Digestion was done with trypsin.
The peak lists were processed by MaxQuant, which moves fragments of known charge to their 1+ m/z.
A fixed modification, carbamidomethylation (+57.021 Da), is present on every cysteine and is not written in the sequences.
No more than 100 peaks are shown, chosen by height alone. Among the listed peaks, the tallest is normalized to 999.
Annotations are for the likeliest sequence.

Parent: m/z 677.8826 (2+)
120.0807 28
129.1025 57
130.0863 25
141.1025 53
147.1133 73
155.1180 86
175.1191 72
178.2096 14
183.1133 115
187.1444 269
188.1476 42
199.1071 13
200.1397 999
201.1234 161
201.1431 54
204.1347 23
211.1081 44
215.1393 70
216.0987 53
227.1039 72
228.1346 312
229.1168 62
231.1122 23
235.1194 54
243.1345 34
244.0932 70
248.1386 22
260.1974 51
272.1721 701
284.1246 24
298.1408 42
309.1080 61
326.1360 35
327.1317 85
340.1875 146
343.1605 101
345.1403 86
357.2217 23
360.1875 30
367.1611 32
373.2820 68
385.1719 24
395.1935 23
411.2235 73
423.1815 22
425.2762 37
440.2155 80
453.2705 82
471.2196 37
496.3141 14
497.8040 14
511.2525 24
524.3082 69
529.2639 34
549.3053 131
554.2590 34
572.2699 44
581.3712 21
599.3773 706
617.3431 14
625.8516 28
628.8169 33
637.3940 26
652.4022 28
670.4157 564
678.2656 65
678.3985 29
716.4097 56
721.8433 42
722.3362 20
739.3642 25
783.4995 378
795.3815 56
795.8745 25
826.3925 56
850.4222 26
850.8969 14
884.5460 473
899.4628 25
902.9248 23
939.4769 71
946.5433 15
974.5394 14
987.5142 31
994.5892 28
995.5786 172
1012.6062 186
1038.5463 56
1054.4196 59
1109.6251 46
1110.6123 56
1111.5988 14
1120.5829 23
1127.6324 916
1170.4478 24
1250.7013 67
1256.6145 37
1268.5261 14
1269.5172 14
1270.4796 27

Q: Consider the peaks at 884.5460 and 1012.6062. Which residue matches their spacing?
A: Gap: 128.0602 | Match: glutamine (Q) | Residue mass: 128.0586

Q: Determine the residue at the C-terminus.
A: Lysine, symbol K.

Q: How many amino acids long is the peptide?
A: The peptide is 12 residues long.

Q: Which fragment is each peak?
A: y1 +K at 147.1133, y2 +L at 260.1974, y3 +L at 373.2820, y5 +PE at 599.3773, y6 +A at 670.4157, y7 +I at 783.4995, y8 +T at 884.5460, y9 +Q at 1012.6062, y10 +N[Deamidated] at 1127.6324, b2 +NI at 228.1346, b3 +N[Deamidated] at 343.1605, b4 +Q at 471.2196, b5 +T at 572.2699, y1-H2O at 129.1025, y1-NH3 at 130.0863, y5-H2O at 581.3712, y6-H2O at 652.4022, y9-H2O at 994.5892, y9-NH3 at 995.5786, y9-H2O++ at 497.8040, y10-H2O at 1109.6251, y10-NH3 at 1110.6123, b2-NH3 at 211.1081, b3-NH3 at 326.1360, b5-H2O at 554.2590, b7-NH3 at 739.3642, a2 at 200.1397, TI-CO internal at 187.1444, PE-CO internal at 199.1071, IN[Deamidated]-CO internal at 201.1234, TI internal at 215.1393, N[Deamidated]Q-CO internal at 216.0987, PE internal at 227.1039, IN[Deamidated] internal at 229.1168, EL internal at 243.1345, N[Deamidated]Q internal at 244.0932, APE internal at 298.1408, N[Deamidated]QT-H2O internal at 327.1317, PEL internal at 340.1875, N[Deamidated]QT internal at 345.1403, IAPE internal at 411.2235, PELL internal at 453.2705, TI-CO internal M+1 at 188.1476, a2 M+1 at 201.1431

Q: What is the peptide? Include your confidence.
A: NIN[Deamidated]QTIAPELLK
Estimated confidence: 99%

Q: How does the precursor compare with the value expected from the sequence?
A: The m/z calculates to 677.8825, so the error is +0.2 ppm.